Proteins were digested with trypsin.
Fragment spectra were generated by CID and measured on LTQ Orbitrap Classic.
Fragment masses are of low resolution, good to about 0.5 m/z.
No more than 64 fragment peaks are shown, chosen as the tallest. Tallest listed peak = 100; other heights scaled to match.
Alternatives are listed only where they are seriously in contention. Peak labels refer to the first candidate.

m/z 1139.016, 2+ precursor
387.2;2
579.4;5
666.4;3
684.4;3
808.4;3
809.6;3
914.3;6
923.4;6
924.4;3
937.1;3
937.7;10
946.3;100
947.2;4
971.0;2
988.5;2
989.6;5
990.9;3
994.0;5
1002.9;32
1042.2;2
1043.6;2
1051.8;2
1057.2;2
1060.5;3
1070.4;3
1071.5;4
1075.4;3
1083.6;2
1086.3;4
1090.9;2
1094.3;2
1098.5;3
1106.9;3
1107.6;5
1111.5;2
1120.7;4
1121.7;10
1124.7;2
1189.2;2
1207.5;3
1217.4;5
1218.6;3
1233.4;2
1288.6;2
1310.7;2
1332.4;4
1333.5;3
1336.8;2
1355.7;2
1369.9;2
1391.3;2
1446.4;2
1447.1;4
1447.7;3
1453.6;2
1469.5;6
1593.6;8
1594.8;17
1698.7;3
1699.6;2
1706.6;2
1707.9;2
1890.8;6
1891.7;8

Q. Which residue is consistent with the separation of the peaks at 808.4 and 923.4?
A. The gap amounts to 115.0; the matching residue is aspartate (D) at residue mass 115.0.

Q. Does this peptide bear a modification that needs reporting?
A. Yes; oxidation on M16.

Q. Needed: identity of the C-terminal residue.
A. The residue is lysine (K).

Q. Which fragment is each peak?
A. y(4) (579.4); y(6) (808.4); y(7) (923.4); y(8) (1070.4); y(9) (1217.4); y(10) (1332.4); y(12) (1593.6); y(15) (1890.8); y(15)++ (946.3); y(16)++ (1002.9); b(3) (387.2); b(6) (684.4); b(9) (1060.5); b(10) (1207.5); b(12) (1469.5); b(14) (1698.7); b(6)-H2O (666.4); b(9)-NH3 (1043.6); y(7) isotope (924.4); y(10) isotope (1333.5); b(14) isotope (1699.6); y(15) isotope (1891.7)

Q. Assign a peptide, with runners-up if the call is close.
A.
1) SWLPSIFNDFFDNDWM(ox)VK (prob. 95%)

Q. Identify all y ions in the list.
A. y4, y6, y7, y8, y9, y10, y12, y15 and y16.

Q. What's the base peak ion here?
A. The signal at m/z 946.3 corresponds to y(15)++, namely the last 15 residues (PSIFNDFFDNDWMVK), charge 2+.